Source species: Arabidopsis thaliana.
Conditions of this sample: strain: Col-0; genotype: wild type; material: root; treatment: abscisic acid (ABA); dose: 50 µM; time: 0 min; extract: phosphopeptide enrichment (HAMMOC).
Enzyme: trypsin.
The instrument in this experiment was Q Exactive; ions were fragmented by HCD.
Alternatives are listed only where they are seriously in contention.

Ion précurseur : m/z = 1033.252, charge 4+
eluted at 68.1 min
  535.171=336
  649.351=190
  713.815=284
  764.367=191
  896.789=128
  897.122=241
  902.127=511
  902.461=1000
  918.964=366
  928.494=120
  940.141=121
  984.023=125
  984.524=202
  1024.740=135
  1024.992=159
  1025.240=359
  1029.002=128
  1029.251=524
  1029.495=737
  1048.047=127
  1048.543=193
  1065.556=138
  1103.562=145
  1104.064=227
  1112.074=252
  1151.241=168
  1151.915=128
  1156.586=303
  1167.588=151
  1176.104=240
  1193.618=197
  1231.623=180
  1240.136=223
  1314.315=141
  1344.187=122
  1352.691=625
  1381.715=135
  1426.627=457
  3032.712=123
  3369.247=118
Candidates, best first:
1. (ac)-M(ox)EDTKPPLGGNNNPQQQQQQQQLLYQHQLQQQQR - 0.90
Elemental formula: C172H273N57O60S
Matched intensity: 76%
Neutral mass: 4128.979 Da
Stretches of unproven order: E2-T4, P6-N12, P14-Q15, Q20-Y25, Q28-R34
Marked peaks:
  535.171=336 [b4]
  649.351=190 [?]
  713.815=284 [b13^2]
  764.367=191 [?]
  896.789=128 [?]
  897.122=241 [?]
  902.127=511 [y21^3]
  902.461=1000 [y21^3 M+1]
  918.964=366 [?]
  928.494=120 [y7]
  940.141=121 [y22^3]
  984.023=125 [y15^2]
  984.524=202 [y15^2 M+1]
  1024.740=135 [?]
  1024.992=159 [?]
  1025.240=359 [?]
  1029.002=128 [precursor-NH3^4]
  1029.251=524 [precursor-NH3^4 M+1]
  1029.495=737 [precursor-NH3^4 M+2]
  1048.047=127 [y16^2]
  1048.543=193 [y8-NH3]
  1065.556=138 [y8]
  1103.562=145 [y17-NH3^2]
  1104.064=227 [y17-NH3^2 M+1]
  1112.074=252 [y17^2]
  1151.241=168 [?]
  1151.915=128 [?]
  1156.586=303 [y29^3]
  1167.588=151 [y18-NH3^2]
  1176.104=240 [y18^2]
  1193.618=197 [y9]
  1231.623=180 [y19-NH3^2]
  1240.136=223 [y19^2]
  1314.315=141 [y33^3]
  1344.187=122 [y21-NH3^2]
  1352.691=625 [y21^2]
  1381.715=135 [?]
  1426.627=457 [b13]
  3032.712=123 [?]
  3369.247=118 [?]